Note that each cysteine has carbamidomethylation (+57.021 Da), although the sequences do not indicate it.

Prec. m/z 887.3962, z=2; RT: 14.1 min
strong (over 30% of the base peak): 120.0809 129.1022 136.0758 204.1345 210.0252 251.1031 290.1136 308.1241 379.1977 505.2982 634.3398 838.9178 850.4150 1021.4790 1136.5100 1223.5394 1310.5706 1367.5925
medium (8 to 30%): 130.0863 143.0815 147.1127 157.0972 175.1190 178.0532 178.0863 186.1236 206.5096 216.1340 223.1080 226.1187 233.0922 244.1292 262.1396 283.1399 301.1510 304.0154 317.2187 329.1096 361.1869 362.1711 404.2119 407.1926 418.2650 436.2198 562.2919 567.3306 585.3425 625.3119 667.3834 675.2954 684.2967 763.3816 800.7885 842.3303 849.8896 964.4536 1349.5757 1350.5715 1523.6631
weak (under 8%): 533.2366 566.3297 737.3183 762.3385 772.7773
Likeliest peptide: YSGVGSSDGNSEESTLGK
Confidence: 0.99
Chemical formula: C71H112N20O33 | Monoisotopic mass: 1772.7701 Da | Error: +4.4 ppm | Share of listed intensity explained: 75% | Backbone bonds with an ion: 16 of 17 | Neutral mass: 1772.778 Da | Peptide ends: one end was not made by the enzyme | Stretches of unproven order: Y1-S2
Assigned peaks: [(129.1022, "y(1)-H2O"), (130.0863, "y(1)-NH3"), (136.0758, "immonium Y"), (147.1127, "y(1)"), (157.0972, "int GV"), (186.1236, "y(2)-H2O"), (204.1345, "y(2)"), (223.1080, "a(2)"), (226.1187, "int SGV-H2O"), (233.0922, "b(2)-H2O"), (244.1292, "int SGV"), (251.1031, "b(2)"), (290.1136, "b(3)-H2O"), (301.1510, "int SGVG"), (308.1241, "b(3)"), (317.2187, "y(3)"), (379.1977, "a(4)"), (407.1926, "b(4)"), (418.2650, "y(4)"), (505.2982, "y(5)"), (533.2366, "b(6)-H2O"), (634.3398, "y(6)"), (675.2954, "y(14)-H2O(2+)"), (684.2967, "y(14)(2+)"), (762.3385, "y(16)(2+)"), (763.3816, "y(7)"), (850.4150, "y(8)"), (964.4536, "y(9)"), (1021.4790, "y(10)"), (1136.5100, "y(11)"), (1223.5394, "y(12)"), (1310.5706, "y(13)"), (1349.5757, "y(14)-H2O"), (1350.5715, "y(14)-NH3"), (1367.5925, "y(14)")]

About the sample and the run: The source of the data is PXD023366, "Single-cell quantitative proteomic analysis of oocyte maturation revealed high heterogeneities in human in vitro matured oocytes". Species sampled: Homo sapiens. Sample details: material: oocyte (single cell); time: germinal vesicle stage; treatment: none (immature). Digestion was done with trypsin. The measurements used Q Exactive HF as the mass spectrometer and HCD for fragmentation.